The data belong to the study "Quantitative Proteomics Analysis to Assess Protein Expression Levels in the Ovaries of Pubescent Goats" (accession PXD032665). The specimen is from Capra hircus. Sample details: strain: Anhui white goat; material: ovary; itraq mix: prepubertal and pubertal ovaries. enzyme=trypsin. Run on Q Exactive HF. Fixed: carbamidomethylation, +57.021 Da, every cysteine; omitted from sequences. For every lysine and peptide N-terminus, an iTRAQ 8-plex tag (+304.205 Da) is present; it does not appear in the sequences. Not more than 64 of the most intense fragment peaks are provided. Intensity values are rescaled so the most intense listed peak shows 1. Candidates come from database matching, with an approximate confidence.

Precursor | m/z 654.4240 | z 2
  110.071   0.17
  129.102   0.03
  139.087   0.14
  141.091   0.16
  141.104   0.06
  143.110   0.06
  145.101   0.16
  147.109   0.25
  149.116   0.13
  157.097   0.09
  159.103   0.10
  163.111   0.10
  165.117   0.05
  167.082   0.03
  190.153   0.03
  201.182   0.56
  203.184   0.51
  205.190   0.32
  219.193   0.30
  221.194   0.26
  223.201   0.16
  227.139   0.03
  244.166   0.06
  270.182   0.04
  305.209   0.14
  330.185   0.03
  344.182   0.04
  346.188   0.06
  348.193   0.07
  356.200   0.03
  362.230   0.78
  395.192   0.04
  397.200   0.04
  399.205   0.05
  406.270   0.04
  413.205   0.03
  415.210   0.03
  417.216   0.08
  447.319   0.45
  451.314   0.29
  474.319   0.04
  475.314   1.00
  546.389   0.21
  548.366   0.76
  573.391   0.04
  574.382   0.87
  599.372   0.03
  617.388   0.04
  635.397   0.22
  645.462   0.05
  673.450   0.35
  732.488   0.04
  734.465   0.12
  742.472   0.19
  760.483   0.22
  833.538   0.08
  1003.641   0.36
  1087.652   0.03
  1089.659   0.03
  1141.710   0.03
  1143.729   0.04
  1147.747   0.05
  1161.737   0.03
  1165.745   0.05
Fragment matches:
y1: 451.314
y2: 548.366
y3: 635.397
y4: 734.465
y5: 833.538
b1: 362.230
b2: 475.314
b3: 574.382
b4: 673.450
b5: 760.483
y3-H2O: 617.388
b5-H2O: 742.472
a2: 447.319
a3: 546.389
a5: 732.488
tag ion: 305.209
Hits:
1. GLVVSPK	0.98
Mods: only the fixed ones
Chemical formula: C46[13C]14H106N14[15N]2O15
Precursor error: -7.6 ppm
Explained intensity: 53%
Protein: Thioredoxin-like protein (TXNL4A, G1DFV5)
Taxon: Capra hircus
Precursor neutral mass: 1306.833 Da
Order not shown by the fragments: none